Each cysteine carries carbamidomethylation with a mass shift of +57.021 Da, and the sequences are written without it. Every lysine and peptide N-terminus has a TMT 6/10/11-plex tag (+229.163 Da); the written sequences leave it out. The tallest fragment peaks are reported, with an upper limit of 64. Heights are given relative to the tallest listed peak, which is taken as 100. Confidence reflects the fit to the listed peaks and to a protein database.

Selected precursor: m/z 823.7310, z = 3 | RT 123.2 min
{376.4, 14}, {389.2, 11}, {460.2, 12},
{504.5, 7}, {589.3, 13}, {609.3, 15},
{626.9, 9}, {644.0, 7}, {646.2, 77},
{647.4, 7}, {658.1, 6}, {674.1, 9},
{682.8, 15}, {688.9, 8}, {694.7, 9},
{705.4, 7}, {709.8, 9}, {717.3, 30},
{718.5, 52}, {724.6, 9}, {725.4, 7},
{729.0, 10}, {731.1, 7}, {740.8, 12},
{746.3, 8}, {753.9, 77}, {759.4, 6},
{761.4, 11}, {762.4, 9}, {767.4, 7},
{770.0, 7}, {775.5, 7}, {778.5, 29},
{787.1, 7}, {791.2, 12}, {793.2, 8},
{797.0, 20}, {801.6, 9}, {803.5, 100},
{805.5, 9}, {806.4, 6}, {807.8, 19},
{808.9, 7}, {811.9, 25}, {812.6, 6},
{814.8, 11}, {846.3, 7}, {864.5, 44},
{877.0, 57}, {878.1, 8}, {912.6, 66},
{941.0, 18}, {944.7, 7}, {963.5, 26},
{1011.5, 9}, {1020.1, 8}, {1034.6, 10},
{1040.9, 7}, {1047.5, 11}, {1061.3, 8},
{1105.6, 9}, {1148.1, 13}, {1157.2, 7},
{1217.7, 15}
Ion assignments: 389.2 (y3); 460.2 (y4); 589.3 (y5); 646.2 (y6); 717.3 (y7); 864.5 (y8); 963.5 (y9); 1034.6 (y10); 1105.6 (y11); 626.9 (y12++); 778.5 (b5); 1061.3 (b8); 1217.7 (b10); 682.8 (b11++); 718.5 (b12++); 753.9 (b13++); 803.5 (b14++); 877.0 (b15++); 912.6 (b16++); 941.0 (b17++); 1040.9 (b19++); 1148.1 (b21++); 647.4 (y6 iso1)
Proposed peptide: LMGSCPGEGVM[Oxidation]AAVFAGEADVR
Certainty: 99%
Modifications: oxidation on M11 | Monoisotopic mass: 2468.1701 Da | Intensity explained: 65% | Backbone bonds with an ion: 13 of 21 | Protein: Narbonolide/10-deoxymethynolide synthase PikA1 (PAPYR_8948, A0ABQ8U9J5) | Taxon: Paratrimastix pyriformis | Order taken from the database: L1-C5, P6-E8, G9-V10, D20-V21

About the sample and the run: In terms of species, the sample is from Paratrimastix pyriformis. Sample details: material: cells; tmt channels: differential centrifugation subcellular fractions (LOPIT). The sample was digested using trypsin. Instrument: Orbitrap Fusion; fragmentation: CID. Fragment m/z values are accurate only to about 0.5.